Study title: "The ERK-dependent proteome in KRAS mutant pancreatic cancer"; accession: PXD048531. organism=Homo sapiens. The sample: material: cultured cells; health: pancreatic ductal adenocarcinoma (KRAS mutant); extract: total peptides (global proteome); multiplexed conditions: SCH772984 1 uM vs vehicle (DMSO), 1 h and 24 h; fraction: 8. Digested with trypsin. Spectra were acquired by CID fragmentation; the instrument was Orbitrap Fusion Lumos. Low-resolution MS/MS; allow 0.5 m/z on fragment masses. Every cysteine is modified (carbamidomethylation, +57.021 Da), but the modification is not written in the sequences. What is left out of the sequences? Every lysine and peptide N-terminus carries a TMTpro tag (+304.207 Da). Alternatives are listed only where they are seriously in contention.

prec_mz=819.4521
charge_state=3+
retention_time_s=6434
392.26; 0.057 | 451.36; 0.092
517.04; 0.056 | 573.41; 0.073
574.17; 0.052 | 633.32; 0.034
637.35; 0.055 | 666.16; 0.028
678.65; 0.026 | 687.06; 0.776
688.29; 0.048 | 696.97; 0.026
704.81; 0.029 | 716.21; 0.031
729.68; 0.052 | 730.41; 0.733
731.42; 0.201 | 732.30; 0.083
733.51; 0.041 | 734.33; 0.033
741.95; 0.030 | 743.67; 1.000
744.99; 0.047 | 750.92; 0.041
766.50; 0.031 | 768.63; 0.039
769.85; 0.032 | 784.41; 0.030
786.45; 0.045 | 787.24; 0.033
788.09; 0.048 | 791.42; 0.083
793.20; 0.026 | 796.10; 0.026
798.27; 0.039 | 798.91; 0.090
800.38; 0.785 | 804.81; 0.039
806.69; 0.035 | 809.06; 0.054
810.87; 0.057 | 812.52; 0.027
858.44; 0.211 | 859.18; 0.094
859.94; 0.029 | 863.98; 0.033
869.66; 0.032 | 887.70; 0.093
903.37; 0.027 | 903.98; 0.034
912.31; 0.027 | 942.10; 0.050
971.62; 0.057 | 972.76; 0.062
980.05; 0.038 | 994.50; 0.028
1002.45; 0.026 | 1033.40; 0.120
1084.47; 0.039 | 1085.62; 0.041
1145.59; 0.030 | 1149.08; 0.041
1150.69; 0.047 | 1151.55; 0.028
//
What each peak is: 633.32 y5, 730.41 y6 +P, 858.44 y7 +Q, 971.62 y8 +L, 451.36 b6++, 1145.59 b8 +ML, 637.35 b9++ +Q, 687.06 b10++ +V, 743.67 b11++ +L, 800.38 b12++ +L, 812.52 b5-H2O, 791.42 b12-H2O++ or b12-NH3++, 1033.40 b16++ or y18++, 731.42 y6 iso1
Assignment: SLNNPAMLQVLLQPQLCGR
Certainty: fairly confident
Mods: only the fixed ones
Molecular formula: C100[13C]7H183N29[15N]2O30S2
Bonds covered: 8 of 18
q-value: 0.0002
Taxon: Homo sapiens
Neutral mass: 2455.334 Da
Stretches of unproven order: S1-A6, M7-L8, Q15-R19